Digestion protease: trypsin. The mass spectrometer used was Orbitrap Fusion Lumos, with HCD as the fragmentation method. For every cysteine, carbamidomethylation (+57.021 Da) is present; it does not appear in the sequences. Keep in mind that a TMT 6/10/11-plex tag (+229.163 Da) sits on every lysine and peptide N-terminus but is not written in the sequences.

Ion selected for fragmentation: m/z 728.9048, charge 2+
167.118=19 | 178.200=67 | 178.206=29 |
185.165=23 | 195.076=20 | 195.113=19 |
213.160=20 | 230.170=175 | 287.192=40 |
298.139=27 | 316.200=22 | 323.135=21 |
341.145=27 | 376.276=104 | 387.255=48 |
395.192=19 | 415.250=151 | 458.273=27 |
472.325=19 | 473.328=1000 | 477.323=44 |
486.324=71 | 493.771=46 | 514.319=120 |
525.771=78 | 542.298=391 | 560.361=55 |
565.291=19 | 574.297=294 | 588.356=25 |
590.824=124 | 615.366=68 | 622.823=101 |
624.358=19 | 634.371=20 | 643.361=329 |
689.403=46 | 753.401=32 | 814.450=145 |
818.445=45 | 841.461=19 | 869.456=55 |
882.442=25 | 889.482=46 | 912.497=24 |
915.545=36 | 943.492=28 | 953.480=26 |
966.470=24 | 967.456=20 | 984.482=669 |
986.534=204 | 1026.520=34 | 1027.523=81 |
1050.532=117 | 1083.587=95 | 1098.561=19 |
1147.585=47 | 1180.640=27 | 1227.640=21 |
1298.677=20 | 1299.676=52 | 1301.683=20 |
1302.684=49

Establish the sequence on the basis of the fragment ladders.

The precursor ion (m/z 728.9048, charge 2+) has a neutral mass of 1455.795 Da.

Starting from water plus a proton (19.018), the y series reads from the C-terminus:
y1 376.276: +357.258 = K(+229.16)
y2 473.328: +97.052 = P
y3 588.356: +115.028 = D
y5 814.450: +226.094 = a mass that would fit E + P
y6 943.492: +129.042 = E
Between the last y ion and the whole peptide (MH+): 513.31 = a mass that would fit Q + R, after taking off the terminal +229.16

Reading from the N-terminal end, the b series starts at a proton (1.007):
b1 287.192: +286.185 = G with the terminal +229.16
b2 415.250: +128.058 = Q
b3 514.319: +99.069 = V
b4 643.361: +129.042 = E
b6 869.456: +226.095 = a mass that would fit E + P
b7 984.482: +115.026 = D
From: last b ion; to: whole peptide (MH+ - H2O); difference: 454.31 = a mass that would fit K(+229.16) + P

Combined: GQVE[226.095 Da]DPK. These steps give only the mass of each gap.

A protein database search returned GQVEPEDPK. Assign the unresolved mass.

226.095: PE, 226.095 by calculation
Calculated mass 1455.798 Da; observed 1455.795 Da.

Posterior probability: 99%
Fragment assignments: 376.276 -> y1, 473.328 -> y2, 588.356 -> y3, 814.450 -> y5, 943.492 -> y6, 287.192 -> b1, 415.250 -> b2, 514.319 -> b3, 643.361 -> b4, 869.456 -> b6, 984.482 -> b7, 966.470 -> b7-H2O, 967.456 -> b7-NH3, 387.255 -> a2, 486.324 -> a3, 615.366 -> a4, 841.461 -> a6, 230.170 -> cleaved tag